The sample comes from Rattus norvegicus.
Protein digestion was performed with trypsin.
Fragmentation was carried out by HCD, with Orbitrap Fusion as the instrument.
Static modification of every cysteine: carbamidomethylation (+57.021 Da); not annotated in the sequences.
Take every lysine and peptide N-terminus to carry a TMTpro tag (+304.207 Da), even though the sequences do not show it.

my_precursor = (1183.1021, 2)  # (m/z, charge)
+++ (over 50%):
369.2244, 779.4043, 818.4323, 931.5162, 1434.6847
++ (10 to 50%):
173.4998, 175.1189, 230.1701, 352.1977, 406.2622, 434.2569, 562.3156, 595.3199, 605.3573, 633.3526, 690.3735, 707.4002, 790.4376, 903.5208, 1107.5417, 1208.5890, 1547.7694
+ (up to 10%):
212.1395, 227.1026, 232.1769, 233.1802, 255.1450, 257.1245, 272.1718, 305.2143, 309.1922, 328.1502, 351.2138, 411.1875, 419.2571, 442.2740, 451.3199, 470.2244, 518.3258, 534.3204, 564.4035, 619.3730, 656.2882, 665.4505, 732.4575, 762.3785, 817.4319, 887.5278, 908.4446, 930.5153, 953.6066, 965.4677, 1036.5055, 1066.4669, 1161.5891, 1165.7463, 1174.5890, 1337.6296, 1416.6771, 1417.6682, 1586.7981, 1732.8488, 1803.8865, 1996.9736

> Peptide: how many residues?
Number of residues: 20.

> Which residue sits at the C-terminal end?
R (arginine).

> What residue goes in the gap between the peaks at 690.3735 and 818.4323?
For a gap of 128.0588, the match is glutamine (Q), with residue mass 128.0586.

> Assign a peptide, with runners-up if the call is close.
EQAGQIPETAAGEPSPEPPR
ID confidence: 99%

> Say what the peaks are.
[(175.1189, "y1"), (272.1718, "y2"), (369.2244, "y3"), (595.3199, "y5"), (779.4043, "y7"), (908.4446, "y8"), (965.4677, "y9"), (1036.5055, "y10"), (1107.5417, "y11"), (1208.5890, "y12"), (1337.6296, "y13"), (1434.6847, "y14"), (1547.7694, "y15"), (1732.8488, "y17"), (1803.8865, "y18"), (434.2569, "b1"), (562.3156, "b2"), (633.3526, "b3"), (690.3735, "b4"), (818.4323, "b5"), (931.5162, "b6"), (1586.7981, "b13"), (1996.9736, "b17"), (255.1450, "y2-NH3"), (351.2138, "y3-H2O"), (352.1977, "y3-NH3"), (762.3785, "y7-NH3"), (1416.6771, "y14-H2O"), (1417.6682, "y14-NH3"), (406.2622, "a1"), (534.3204, "a2"), (605.3573, "a3"), (790.4376, "a5"), (903.5208, "a6"), (1174.5890, "prec-NH3^2"), (227.1026, "internal PE"), (257.1245, "internal QAG"), (328.1502, "internal PET"), (411.1875, "internal EPSP"), (470.2244, "internal PETAA"), (305.2143, "whole tag")]

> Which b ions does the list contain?
b1, b2, b3, b4, b5, b6, b13 and b17.